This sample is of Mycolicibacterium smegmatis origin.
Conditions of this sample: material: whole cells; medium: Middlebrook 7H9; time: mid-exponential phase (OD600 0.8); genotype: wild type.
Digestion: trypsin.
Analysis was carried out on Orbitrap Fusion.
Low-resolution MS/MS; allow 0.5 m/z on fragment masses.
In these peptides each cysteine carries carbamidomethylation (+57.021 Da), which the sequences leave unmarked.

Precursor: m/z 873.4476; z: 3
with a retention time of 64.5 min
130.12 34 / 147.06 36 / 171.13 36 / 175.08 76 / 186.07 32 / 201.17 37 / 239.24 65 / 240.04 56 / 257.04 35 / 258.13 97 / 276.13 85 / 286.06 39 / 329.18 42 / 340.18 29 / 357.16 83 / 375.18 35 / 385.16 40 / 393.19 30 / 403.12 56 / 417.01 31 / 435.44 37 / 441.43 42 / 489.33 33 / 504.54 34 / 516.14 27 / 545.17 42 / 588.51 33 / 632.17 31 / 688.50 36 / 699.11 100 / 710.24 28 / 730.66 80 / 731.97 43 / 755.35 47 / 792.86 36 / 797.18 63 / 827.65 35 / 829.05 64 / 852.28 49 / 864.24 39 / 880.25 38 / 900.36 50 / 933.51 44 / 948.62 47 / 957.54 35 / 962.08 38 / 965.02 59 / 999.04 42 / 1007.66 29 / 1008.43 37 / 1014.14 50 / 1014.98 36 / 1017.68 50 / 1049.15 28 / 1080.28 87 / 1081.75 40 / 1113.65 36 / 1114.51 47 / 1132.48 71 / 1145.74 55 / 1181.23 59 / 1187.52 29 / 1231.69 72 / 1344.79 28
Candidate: SSTVFTTHTPVPAGIDRFPVDM[+15.9949]VK (confidence 0.90)
Modifications: oxidation on M22 | Formula: C117H184N30O36S | Monoisotopic mass: 2617.3210 Da | Precursor error: -0.0 ppm | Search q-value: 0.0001 | Neutral mass: 2617.321 Da
Ions assigned: [(147.06, "y1 or a2"), (175.08, "b2"), (276.13, "b3"), (375.18, "b4"), (393.19, "y3"), (829.05, "y15^2"), (1007.66, "y8"), (1049.15, "y19^2"), (1113.65, "b21^2"), (1187.52, "b22^2")]